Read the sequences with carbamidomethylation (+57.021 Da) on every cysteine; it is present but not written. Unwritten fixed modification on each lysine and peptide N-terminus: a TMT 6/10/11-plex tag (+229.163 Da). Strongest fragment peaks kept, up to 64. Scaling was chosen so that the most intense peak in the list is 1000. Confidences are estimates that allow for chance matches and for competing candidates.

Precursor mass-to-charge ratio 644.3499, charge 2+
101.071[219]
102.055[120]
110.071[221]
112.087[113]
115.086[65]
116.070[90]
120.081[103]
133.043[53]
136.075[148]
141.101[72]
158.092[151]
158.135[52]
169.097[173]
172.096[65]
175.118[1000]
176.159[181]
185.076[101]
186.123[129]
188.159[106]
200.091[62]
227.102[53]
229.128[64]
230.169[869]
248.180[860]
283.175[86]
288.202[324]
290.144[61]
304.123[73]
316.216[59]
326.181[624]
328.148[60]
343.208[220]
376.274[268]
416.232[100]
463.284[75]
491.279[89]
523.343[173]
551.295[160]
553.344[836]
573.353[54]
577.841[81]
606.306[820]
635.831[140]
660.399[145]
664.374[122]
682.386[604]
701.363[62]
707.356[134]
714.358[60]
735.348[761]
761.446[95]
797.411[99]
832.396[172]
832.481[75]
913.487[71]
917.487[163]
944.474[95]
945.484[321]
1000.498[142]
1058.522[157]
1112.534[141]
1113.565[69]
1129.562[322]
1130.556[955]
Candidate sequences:
1) NFDEPLPAR (confident)
Calculated monoisotopic mass: 1286.6822 Da
Mass error: +2.4 ppm
Share of listed intensity explained: 57%
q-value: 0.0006
Measured neutral mass: 1286.685 Da
Order not shown by the fragments: P7-A8
Fragment ions:
101.071[219] [?]
102.055[120] [immonium E]
110.071[221] [?]
112.087[113] [immonium R-NH3]
115.086[65] [?]
116.070[90] [?]
120.081[103] [immonium F]
133.043[53] [?]
136.075[148] [?]
141.101[72] [internal PA-CO]
158.092[151] [y1-NH3]
158.135[52] [?]
169.097[173] [internal PA]
172.096[65] [?]
175.118[1000] [y1]
176.159[181] [?]
185.076[101] [?]
186.123[129] [?]
188.159[106] [?]
200.091[62] [?]
227.102[53] [internal EP]
229.128[64] [y2-NH3]
230.169[869] [cleaved tag]
248.180[860] [?]
283.175[86] [?]
288.202[324] [?]
290.144[61] [?]
304.123[73] [?]
316.216[59] [a1]
326.181[624] [y3-NH3]
328.148[60] [?]
343.208[220] [y3]
376.274[268] [?]
416.232[100] [?]
463.284[75] [a2]
491.279[89] [b2]
523.343[173] [?]
551.295[160] [?]
553.344[836] [y5]
573.353[54] [?]
577.841[81] [?]
606.306[820] [b3]
635.831[140] [precursor-NH3^2]
660.399[145] [?]
664.374[122] [y6-H2O]
682.386[604] [y6]
701.363[62] [?]
707.356[134] [a4]
714.358[60] [?]
735.348[761] [b4]
761.446[95] [?]
797.411[99] [y7]
832.396[172] [b5]
832.481[75] [?]
913.487[71] [?]
917.487[163] [a6]
944.474[95] [y8]
945.484[321] [b6]
1000.498[142] [?]
1058.522[157] [?]
1112.534[141] [?]
1113.565[69] [b8]
1129.562[322] [?]
1130.556[955] [?]

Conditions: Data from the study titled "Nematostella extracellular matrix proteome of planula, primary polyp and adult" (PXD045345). The sample comes from Nematostella vectensis. Conditions of this sample: material: decellularized mesoglea (extracellular matrix). Digestion was done with trypsin. Run on Q Exactive.